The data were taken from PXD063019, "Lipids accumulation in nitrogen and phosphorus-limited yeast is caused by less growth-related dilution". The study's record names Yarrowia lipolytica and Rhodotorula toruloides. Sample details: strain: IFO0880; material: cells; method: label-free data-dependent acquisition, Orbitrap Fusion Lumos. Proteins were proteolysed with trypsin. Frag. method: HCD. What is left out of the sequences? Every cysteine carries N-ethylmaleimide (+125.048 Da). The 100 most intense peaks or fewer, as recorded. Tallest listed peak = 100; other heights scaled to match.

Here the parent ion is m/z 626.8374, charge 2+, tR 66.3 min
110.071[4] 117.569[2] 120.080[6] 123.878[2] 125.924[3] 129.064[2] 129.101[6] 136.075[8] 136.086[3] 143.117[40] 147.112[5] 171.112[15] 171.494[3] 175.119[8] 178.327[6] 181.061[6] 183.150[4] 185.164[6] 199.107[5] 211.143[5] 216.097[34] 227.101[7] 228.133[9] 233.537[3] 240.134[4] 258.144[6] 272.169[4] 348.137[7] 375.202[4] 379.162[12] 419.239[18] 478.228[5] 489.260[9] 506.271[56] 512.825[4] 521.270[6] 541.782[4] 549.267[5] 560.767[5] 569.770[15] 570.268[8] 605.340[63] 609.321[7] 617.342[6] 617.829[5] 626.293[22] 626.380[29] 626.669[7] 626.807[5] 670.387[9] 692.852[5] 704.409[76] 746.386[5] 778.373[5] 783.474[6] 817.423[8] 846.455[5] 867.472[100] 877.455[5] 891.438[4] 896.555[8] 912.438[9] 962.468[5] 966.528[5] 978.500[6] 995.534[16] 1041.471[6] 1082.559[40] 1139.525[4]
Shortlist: {"GISQYVVSPFR": 0.99}
Calculated mass: 1251.6612 Da; Backbone bonds with an ion: 8 of 10; Measured neutral mass: 1251.660 Da
Explained peaks:
120.080  F immonium
136.075  Y immonium
143.117  a_2
171.112  b_2
175.119  y_1
216.097  internal-SQ
240.134  b_3-H2O
258.144  b_3
379.162  internal-SQY
419.239  y_3
478.228  internal-SQYV
489.260  y_8-H2O^2+
506.271  y_4
521.270  a_5
541.782  y_9^2+
549.267  b_5
605.340  y_5
617.829  precursor-H2O^2+
704.409  y_6
867.472  y_7
978.500  y_8-NH3
995.534  y_8
1082.559  y_9